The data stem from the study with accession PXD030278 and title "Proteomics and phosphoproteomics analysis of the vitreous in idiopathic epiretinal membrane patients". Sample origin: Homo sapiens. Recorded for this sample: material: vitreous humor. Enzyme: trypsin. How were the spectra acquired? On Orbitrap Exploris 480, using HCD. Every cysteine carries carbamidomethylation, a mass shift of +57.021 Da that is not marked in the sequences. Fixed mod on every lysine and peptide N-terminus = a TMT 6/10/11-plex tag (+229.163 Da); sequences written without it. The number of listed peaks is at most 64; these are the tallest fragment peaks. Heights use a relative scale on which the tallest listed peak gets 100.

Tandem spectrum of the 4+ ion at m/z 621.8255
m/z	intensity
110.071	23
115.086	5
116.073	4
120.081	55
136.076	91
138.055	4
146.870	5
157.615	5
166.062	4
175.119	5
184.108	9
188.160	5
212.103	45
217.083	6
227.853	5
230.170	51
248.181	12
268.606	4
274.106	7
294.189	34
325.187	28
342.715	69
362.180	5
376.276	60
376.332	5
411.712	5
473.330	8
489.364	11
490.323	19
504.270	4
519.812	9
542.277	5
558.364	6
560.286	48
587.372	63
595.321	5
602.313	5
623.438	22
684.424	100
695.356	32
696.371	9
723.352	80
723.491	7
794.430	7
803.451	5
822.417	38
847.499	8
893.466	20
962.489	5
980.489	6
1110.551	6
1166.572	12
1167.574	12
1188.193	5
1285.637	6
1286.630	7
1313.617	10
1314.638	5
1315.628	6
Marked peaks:
376.28  y1
490.32  y2
587.37  y3
294.19  y3++
684.42  y4
342.72  y4++
847.50  y5
560.29  b4
723.35  b5
822.42  b6
893.47  b7
980.49  b8
1166.57  b10
1313.62  b11
542.28  b4-H2O
962.49  b8-H2O
695.36  a5
794.43  a6
184.11  int(PN-CO)
212.10  int(PN)
217.08  int(ES)
274.11  int(ESG)
325.19  int(PNL)
120.08  imm(F)
136.08  imm(Y)
230.17  intact tag
1167.57  b10 iso1
Putative peptide: GESGYVASEGFPNLYPPNK (0.99)
Chemical formula: C108[13C]8H172N24[15N]2O34
Monoisotopic mass: 2483.2738 Da
Precursor mass error: -0.4 ppm
Share of listed intensity explained: 81%
Bond coverage: 12 of 18
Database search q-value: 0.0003
Species: Homo sapiens
Observed mass: 2483.273 Da
Residues whose order the peaks leave open: G1-G4, E9-G10, P12-L14